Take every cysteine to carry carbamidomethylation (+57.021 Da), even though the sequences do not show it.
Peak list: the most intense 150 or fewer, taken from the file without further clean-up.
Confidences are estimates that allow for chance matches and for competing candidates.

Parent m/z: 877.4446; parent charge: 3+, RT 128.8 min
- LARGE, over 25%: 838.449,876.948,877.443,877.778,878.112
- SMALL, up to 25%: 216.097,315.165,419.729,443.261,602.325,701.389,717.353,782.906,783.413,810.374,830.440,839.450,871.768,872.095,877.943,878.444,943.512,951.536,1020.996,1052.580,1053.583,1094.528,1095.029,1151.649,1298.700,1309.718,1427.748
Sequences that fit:
1. KSQVFSTADDNQSAVTIHVLQGER	fairly confident, 90%
Formula: C111H180N34O40; Calculated mass: 2629.3096 Da; Precursor error: +0.9 ppm; Explained intensity: 75%; Source protein: Chaperone protein DnaK (dnaK, Q88DU2); Protein positions: 422-445; Neutral mass: 2629.312 Da; Order not shown by the fragments: K1-V4, S6-Q12, S13-A14, L20-R24
Labelled peaks: 602.325 [y5]; 701.389 [y6]; 838.449 [y7]; 419.729 [y7^2+]; 951.536 [y8]; 1052.580 [y9]; 1151.649 [y10]; 1309.718 [y12]; 1020.996 [y19^2+]; 1094.528 [y20^2+]; 443.261 [b4]; 871.768 [p-17^3+]; 877.443 [p^3+]; 216.097 [internal SQ]; 315.165 [internal SQV]; 839.450 [y7 iso1]; 872.095 [p-17^3+ iso1]; 877.778 [p^3+ iso1]; 878.112 [p^3+ iso2]; 878.444 [p^3+ iso3]; 1053.583 [y9 iso1]; 1095.029 [y20^2+ iso1]
Apparently also in the isolation window: TSHEQNIILADVEQR, 2+, precursor 876.95. Ions: 717.353 [y6]; 810.374 [b7]; 943.512 [y8]; 1298.700 [y11]; 1427.748 [y12]

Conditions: The specimen is from Pseudomonas putida KT2440. The sample: strain: PaW85 (KT2440 isogenic); material: whole cells; genotype: truA deletion; medium: M9 glucose + casamino acids; time: mid-log phase. The sample was digested using trypsin. Mass spectrometer used: LTQ Orbitrap XL.